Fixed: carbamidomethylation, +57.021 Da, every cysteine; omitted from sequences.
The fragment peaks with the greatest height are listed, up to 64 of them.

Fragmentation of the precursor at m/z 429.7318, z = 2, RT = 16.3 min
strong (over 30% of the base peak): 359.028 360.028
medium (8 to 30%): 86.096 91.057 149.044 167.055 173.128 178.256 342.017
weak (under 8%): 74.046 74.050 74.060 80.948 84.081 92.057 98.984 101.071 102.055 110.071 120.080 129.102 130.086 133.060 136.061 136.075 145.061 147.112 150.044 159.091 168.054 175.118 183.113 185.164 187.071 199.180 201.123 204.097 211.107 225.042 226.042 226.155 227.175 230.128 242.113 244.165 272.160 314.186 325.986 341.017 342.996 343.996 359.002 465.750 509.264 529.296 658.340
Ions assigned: y(1) +K 147.112, y(2) +P 244.165, y(5) +VDA 529.296, y(6) +E 658.340, b(2) +TV 201.123, y(1)-H2O 129.102, y(1)-NH3 130.086, y(2)-H2O 226.155, b(2)-H2O 183.113, a(1) 74.060, a(2) 173.128, imm. K-NH3 84.081, imm. E 102.055
Candidate peptides: {"TVEVDAPK": 0.60}
Observed mass: 857.449 Da

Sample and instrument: Sample species: Homo sapiens. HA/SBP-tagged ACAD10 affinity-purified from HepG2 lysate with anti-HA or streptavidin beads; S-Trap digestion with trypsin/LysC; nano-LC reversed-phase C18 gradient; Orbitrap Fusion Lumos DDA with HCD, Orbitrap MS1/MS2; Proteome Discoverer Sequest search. Sample details: material: cell lysate affinity pull-down; extract: anti-HA pull-down. Protease for the digest: trypsin. The measurements used Orbitrap Fusion Lumos as the mass spectrometer and HCD for fragmentation.